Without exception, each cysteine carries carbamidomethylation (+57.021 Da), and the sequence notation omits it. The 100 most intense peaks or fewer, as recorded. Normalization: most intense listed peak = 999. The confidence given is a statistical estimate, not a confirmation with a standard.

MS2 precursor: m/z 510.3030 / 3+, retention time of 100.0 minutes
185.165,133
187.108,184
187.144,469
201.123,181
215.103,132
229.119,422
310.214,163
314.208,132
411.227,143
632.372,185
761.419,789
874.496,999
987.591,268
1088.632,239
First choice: IDVLTLIETDIKR (firm)
Formula: C68H121N17O22
Calculated monoisotopic mass: 1527.8872 Da
Precursor mass error: -0.0 ppm
Intensity explained: 80%
Bond coverage: 6 of 12
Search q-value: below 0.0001
Protein: UspA domain-containing protein (A0A3Q7JYU7)
Position in protein: 62-74
Organism: Solanum lycopersicum
Neutral mass: 1527.887 Da
Stretches of unproven order: I1-D2, V3-L4, T9-R13
Annotated peaks: 187.11 is int. DV-CO | 201.12 is a2 | 215.10 is int. DV | 229.12 is b2 | 314.21 is int. VLT | 632.37 is y5 | 761.42 is y6 | 874.50 is y7 | 987.59 is y8 | 1088.63 is y9

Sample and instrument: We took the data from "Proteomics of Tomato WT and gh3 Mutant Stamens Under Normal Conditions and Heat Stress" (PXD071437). Sample source (organism): Solanum lycopersicum. The sample: strain: Micro-Tom; material: stamens from 10 mm floral buds. Digestion protease: trypsin. Spectra from Q Exactive.